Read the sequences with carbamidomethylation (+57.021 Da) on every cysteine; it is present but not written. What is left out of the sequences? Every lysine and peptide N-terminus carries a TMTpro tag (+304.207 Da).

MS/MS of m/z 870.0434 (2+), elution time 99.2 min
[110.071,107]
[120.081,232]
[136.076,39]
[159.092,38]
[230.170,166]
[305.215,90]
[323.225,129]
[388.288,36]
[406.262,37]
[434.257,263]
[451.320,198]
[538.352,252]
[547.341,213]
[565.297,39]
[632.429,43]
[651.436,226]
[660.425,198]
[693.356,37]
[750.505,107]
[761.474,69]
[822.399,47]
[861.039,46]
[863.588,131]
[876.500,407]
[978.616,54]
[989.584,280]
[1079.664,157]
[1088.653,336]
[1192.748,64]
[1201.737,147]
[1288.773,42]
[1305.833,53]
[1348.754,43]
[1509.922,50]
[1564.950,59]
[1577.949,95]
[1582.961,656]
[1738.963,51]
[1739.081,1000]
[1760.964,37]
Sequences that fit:
1. Q[Deamidated]LITDLVISK (99%)
Molecular formula: C67[13C]14H141N13[15N]4O23
Precursor mass error: -0.9 ppm
Intensity explained: 70%
From protein: Synapsin-2 (Syn2, Q63537)
Protein positions: 405-414
Organism: Rattus norvegicus
Observed mass: 1738.072 Da
Residues the ladder does not order: none
Peaks accounted for:
305.215,whole tag
406.262,a1
434.257,b1
451.320,y1
538.352,y2
547.341,b2
632.429,a3
651.436,y3
660.425,b3
750.505,y4
761.474,b4
861.039,precursor-H2O^2
863.588,y5
876.500,b5
978.616,y6
989.584,b6
1079.664,y7
1088.653,b7
1192.748,y8
1201.737,b8
1288.773,b9
1305.833,y9
1739.081,precursor

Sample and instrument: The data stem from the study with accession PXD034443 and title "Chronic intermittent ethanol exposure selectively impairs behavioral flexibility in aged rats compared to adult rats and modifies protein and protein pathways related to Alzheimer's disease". Organism(s): Rattus norvegicus. Conditions of this sample: material: hippocampus; time: young adult (8 weeks old at start); tmt mix: ethanol gavage and water gavage rats; fraction: 8. Protein digestion was performed with trypsin. Acquired on Q Exactive HF.